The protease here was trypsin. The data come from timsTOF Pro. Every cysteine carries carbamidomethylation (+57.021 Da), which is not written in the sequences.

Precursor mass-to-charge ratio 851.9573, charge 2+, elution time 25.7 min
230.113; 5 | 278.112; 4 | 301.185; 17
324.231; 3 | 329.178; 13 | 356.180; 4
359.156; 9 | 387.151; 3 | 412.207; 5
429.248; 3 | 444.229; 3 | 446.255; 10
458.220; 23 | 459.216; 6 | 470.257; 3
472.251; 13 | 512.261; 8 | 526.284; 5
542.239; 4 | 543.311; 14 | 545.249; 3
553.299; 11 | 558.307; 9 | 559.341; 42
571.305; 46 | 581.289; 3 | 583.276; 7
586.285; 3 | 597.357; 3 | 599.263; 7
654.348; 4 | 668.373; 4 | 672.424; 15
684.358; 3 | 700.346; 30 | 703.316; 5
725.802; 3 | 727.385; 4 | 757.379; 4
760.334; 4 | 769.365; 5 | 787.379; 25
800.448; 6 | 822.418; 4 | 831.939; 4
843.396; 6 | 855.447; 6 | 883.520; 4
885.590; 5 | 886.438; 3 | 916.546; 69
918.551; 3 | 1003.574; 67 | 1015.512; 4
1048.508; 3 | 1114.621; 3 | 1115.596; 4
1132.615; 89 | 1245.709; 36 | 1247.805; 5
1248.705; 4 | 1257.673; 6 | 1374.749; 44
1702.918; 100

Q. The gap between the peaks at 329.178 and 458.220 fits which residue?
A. Observed 129.042, residue mass 129.043, matched to glutamate (E).

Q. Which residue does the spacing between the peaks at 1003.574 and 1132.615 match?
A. The gap amounts to 129.041; the matching residue is glutamate (E) at residue mass 129.043.

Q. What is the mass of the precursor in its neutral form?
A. By the relation M = (m/z − 1.00728) × 2, M is 1701.900 Da.

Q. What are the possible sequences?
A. TGAVELESPFILLADK (99%)

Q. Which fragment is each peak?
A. 446.255 -> y4+ | 559.341 -> y5+ | 672.424 -> y6+ | 916.546 -> y8+ | 1003.574 -> y9+ | 1132.615 -> y10+ | 1245.709 -> y11+ | 1374.749 -> y12+ | 230.113 -> b3+ | 329.178 -> b4+ | 458.220 -> b5+ | 571.305 -> b6+ | 700.346 -> b7+ | 787.379 -> b8+ | 1257.673 -> b12+ | 1114.621 -> y10-H2O+ | 1115.596 -> y10-NH3+ | 558.307 -> y10-NH3++ | 553.299 -> b6-H2O+ | 769.365 -> b8-H2O+ | 301.185 -> a4+ | 543.311 -> a6+ | 1702.918 -> prec+